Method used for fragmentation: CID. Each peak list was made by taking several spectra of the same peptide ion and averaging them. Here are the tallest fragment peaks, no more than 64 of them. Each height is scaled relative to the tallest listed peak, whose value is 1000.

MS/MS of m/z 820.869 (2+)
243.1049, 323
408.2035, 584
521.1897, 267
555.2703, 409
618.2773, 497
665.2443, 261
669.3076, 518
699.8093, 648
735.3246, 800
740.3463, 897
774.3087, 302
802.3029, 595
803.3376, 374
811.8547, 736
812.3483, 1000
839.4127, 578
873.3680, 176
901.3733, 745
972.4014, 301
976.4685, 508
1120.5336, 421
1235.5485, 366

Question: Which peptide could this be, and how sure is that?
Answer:
- GNAYDGSHVANFSSSK | 0.99

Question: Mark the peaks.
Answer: 812.3483 -> p-NH3 2+ | 740.3463 -> y7 | 735.3246 -> y14 2+ | 901.3733 -> b9 | 811.8547 -> p-H2O 2+ | 699.8093 -> y13 2+ | 802.3029 -> b8 | 408.2035 -> y4 | 839.4127 -> y8 | 669.3076 -> y6 | 976.4685 -> y9 | 618.2773 -> y12 2+ | 1120.5336 -> y11 | 555.2703 -> y5 | 1235.5485 -> y12 | 243.1049 -> b3 | 774.3087 -> a8 | 972.4014 -> b10 | 521.1897 -> b5 | 665.2443 -> b7 | 873.3680 -> a9

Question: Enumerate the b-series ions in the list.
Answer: b3, b5, b7, b8, b9 and b10.

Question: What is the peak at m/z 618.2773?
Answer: m/z 618.2773, ion y12 2+, the last 12 residues (DGSHVANFSSSK), charge 2+.

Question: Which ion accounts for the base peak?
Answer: The m/z 812.3483 peak is p-NH3 2+, meaning the whole peptide after loss of ammonia.